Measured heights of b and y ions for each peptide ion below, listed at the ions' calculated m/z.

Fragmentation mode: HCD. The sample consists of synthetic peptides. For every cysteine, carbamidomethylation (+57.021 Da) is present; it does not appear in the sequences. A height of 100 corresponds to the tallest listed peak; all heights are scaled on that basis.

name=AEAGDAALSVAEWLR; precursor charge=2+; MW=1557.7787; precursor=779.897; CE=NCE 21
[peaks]
- (175.12,14%) y1
- (201.09,16%) b2
- (272.12,10%) b3
- (288.20,13%) y2
- (329.15,4%) b4
- (444.17,18%) b5
- (474.28,20%) y3
- (515.21,22%) b6
- (586.25,40%) b7
- (603.32,21%) y4
- (644.34,3%) y12^2
- (674.36,50%) y5
- (679.86,30%) y13^2
- (699.33,46%) b8
- (744.38,4%) y14^2
- (773.43,29%) y6
- (786.36,12%) b9
- (860.46,100%) y7
- (885.43,9%) b10
- (956.47,7%) b11
- (973.55,63%) y8
- (1044.58,41%) y9
- (1085.51,9%) b12
- (1115.62,16%) y10
- (1230.65,7%) y11
- (1271.59,4%) b13
- (1287.67,11%) y12
- (1358.71,9%) y13
- (1384.67,3%) b14
$$$$

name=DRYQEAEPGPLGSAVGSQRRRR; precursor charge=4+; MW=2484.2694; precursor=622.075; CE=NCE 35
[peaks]
- (175.12,63%) y1
- (272.14,7%) b2
- (282.13,4%) b4^2
- (331.22,3%) y2
- (346.65,10%) b5^2
- (382.17,6%) b6^2
- (391.56,1%) y10^3
- (435.20,5%) b3
- (446.69,3%) b7^2
- (448.26,2%) y12^3
- (458.27,3%) y7^2
- (480.61,68%) y13^3
- (499.62,16%) y14^3
- (507.81,7%) y8^2
- (523.73,2%) b9^2
- (531.97,87%) y15^3
- (543.32,8%) y9^2
- (563.26,19%) b4
- (586.84,19%) y10^2
- (615.35,100%) y11^2
- (671.89,38%) y12^2
- (692.30,46%) b5
- (720.42,43%) y13^2
- (736.34,3%) b14^2
- (748.93,58%) y14^2
- (763.34,44%) b6
- (797.46,51%) y15^2
- (892.38,83%) b7
- (1046.45,21%) b9
$$$$

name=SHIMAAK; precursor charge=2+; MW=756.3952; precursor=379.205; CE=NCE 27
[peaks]
- (147.11,32%) y1
- (218.15,20%) y2
- (225.10,100%) b2
- (289.19,19%) y3
- (335.69,49%) y6^2
- (338.18,33%) b3
- (420.23,28%) y4
- (469.22,12%) b4
- (533.31,61%) y5
- (540.26,19%) b5
- (611.30,6%) b6
- (670.37,5%) y6
$$$$

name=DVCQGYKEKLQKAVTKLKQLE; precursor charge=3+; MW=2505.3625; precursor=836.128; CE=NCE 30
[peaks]
- (148.06,100%) y1
- (215.10,62%) b2
- (261.14,58%) y2
- (375.13,50%) b3
- (389.20,27%) y3
- (517.30,50%) y4
- (560.21,19%) b5
- (579.37,23%) y10^2
- (611.30,31%) b10^2
- (630.38,19%) y5
- (643.40,12%) y11^2
- (675.33,35%) b11^2
- (739.38,96%) b12^2
- (758.48,27%) y6
- (774.90,69%) b13^2
- (824.43,65%) b14^2
- (859.52,69%) y7
- (874.95,27%) b15^2
- (892.55,23%) y15^2
- (939.00,23%) b16^2
- (974.09,23%) y16^2
- (995.54,46%) b17^2
- (1002.60,88%) y17^2
- (1029.63,85%) y9
- (1059.59,42%) b18^2
- (1066.63,23%) y18^2
- (1108.51,27%) b9
- (1123.62,35%) b19^2
- (1146.64,35%) y19^2
- (1157.73,27%) y10
$$$$

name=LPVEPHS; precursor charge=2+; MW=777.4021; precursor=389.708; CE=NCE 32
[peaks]
- (106.05,2%) y1
- (211.14,9%) b2
- (243.11,39%) y2
- (333.17,97%) y6^2
- (340.16,100%) y3
- (469.20,21%) y4
- (568.27,42%) y5
- (665.33,25%) y6
$$$$

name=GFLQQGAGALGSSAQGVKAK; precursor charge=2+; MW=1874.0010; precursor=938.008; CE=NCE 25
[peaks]
- (147.11,9%) y1
- (205.10,13%) b2
- (218.15,11%) y2
- (318.18,22%) b3
- (346.24,33%) y3
- (446.24,18%) b4
- (502.33,16%) y5
- (574.30,30%) b5
- (631.32,11%) b6
- (702.36,20%) b7
- (715.39,29%) y16^2
- (779.42,37%) y17^2
- (788.46,11%) y8
- (830.42,26%) b9
- (835.96,37%) y18^2
- (864.96,16%) b19^2
- (875.49,18%) y9
- (932.52,100%) y10
- (943.50,23%) b10
- (1045.60,41%) y11
- (1116.64,12%) y12
- (1173.66,67%) y13
- (1244.70,19%) y14
- (1301.72,87%) y15
- (1373.68,9%) b15
- (1429.78,30%) y16
- (1529.77,20%) b17
- (1557.83,7%) y17
- (1657.87,8%) b18
$$$$

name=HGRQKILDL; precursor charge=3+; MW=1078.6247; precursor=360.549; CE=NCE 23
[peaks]
- (132.10,21%) y1
- (247.13,11%) y2
- (304.17,6%) b5^2
- (360.72,17%) b6^2
- (417.26,39%) b7^2
- (471.79,5%) y8^2
- (474.77,100%) b8^2
- (607.34,2%) b5
- (720.43,1%) b6
$$$$

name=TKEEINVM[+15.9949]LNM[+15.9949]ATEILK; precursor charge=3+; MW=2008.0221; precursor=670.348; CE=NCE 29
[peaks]
- (147.11,61%) y1
- (230.15,42%) b2
- (260.20,52%) y2
- (358.18,21%) b6^2
- (359.19,21%) b3
- (373.28,24%) y3
- (407.72,24%) b7^2
- (411.23,9%) y7^2
- (468.25,24%) y8^2
- (481.24,30%) b8^2
- (488.24,21%) b4
- (502.32,24%) y4
- (524.79,18%) y9^2
- (594.80,9%) b10^2
- (598.31,30%) y10^2
- (601.32,45%) b5
- (603.37,55%) y5
- (647.84,15%) y11^2
- (668.32,15%) b11^2
- (674.41,91%) y6
- (704.86,6%) y12^2
- (715.36,76%) b6
- (814.43,94%) b7
- (821.44,76%) y7
- (875.42,3%) b15^2
- (890.45,3%) y15^2
- (935.49,100%) y8
- (961.47,55%) b8
- (1048.57,67%) y9
- (1074.55,12%) b9
- (1188.59,6%) b10
- (1195.61,21%) y10
$$$$

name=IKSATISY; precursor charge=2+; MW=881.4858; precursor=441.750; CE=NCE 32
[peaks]
- (182.08,100%) y1
- (242.19,7%) b2
- (269.11,63%) y2
- (329.22,4%) b3
- (400.26,2%) b4
- (501.30,16%) b5
- (614.39,8%) b6
- (701.42,4%) b7
- (769.41,7%) y7
$$$$

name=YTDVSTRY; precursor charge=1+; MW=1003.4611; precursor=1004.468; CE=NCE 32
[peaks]
- (265.12,3%) b2
- (338.18,4%) y2
- (380.15,30%) b3
- (439.23,6%) y3
- (479.21,7%) b4
- (526.26,7%) y4
- (566.25,5%) b5
- (625.33,95%) y5
- (740.36,7%) y6
- (823.39,18%) b7
- (841.41,100%) y7
$$$$

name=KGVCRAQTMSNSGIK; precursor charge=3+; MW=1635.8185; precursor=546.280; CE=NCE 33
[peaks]
- (147.11,33%) y1
- (260.20,7%) y2
- (317.22,4%) y3
- (400.71,2%) b7^2
- (404.25,4%) y4
- (451.24,2%) b8^2
- (516.76,2%) b9^2
- (560.27,2%) b10^2
- (605.33,7%) y6
- (617.29,7%) b11^2
- (660.81,2%) b12^2
- (676.82,13%) y12^2
- (689.32,18%) b13^2
- (726.36,13%) y13^2
- (736.37,4%) y7
- (745.86,9%) b14^2
- (754.87,100%) y14^2
- (837.41,2%) y8
$$$$

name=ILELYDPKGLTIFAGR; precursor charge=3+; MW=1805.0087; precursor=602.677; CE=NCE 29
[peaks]
- (227.18,28%) b2
- (232.14,1%) y2
- (303.18,3%) y3
- (356.22,15%) b3
- (450.25,11%) y4
- (469.30,2%) b4
- (481.79,5%) y9^2
- (530.32,71%) y10^2
- (563.33,4%) y5
- (587.83,6%) y11^2
- (664.38,8%) y6
- (669.36,20%) y12^2
- (725.91,31%) y13^2
- (747.39,2%) b6
- (777.46,2%) y7
- (790.43,100%) y14^2
- (834.48,16%) y8
- (846.97,35%) y15^2
- (962.58,1%) y9
- (1059.63,16%) y10
- (1174.66,3%) y11
- (1243.69,1%) b11
$$$$

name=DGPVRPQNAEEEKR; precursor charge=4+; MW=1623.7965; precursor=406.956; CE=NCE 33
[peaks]
- (152.11,5%) y2^2
- (173.06,29%) b2
- (175.12,62%) y1
- (216.63,13%) y3^2
- (263.14,3%) b5^2
- (270.11,3%) b3
- (281.15,8%) y4^2
- (303.21,64%) y2
- (345.67,9%) y5^2
- (367.52,6%) y9^3
- (369.18,1%) b4
- (375.70,3%) b7^2
- (381.19,23%) y6^2
- (419.55,44%) y10^3
- (432.26,44%) y3
- (438.21,13%) y7^2
- (452.57,89%) y11^3
- (484.92,40%) y12^3
- (502.24,5%) y8^2
- (503.93,3%) y13^3
- (525.28,3%) b5
- (550.77,24%) y9^2
- (561.30,100%) y4
- (628.82,34%) y10^2
- (678.35,50%) y11^2
- (690.34,79%) y5
- (750.39,1%) b7
- (761.38,27%) y6
- (875.42,18%) y7
- (1003.48,3%) y8
- (1100.53,3%) y9
$$$$

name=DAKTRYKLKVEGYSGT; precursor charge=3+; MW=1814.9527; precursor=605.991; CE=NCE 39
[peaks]
- (120.07,100%) y1
- (177.09,28%) y2
- (187.07,16%) b2
- (264.12,4%) y3
- (315.17,4%) b3
- (416.21,5%) b4
- (432.24,5%) b7^2
- (488.78,7%) b8^2
- (552.83,11%) b9^2
- (572.32,11%) b5
- (602.36,9%) b10^2
- (666.89,7%) b11^2
- (695.40,7%) b12^2
- (735.38,7%) b6
- (776.93,7%) b13^2
- (820.44,4%) b14^2
- (863.47,16%) b7
- (976.56,16%) b8
- (1104.65,9%) b9
$$$$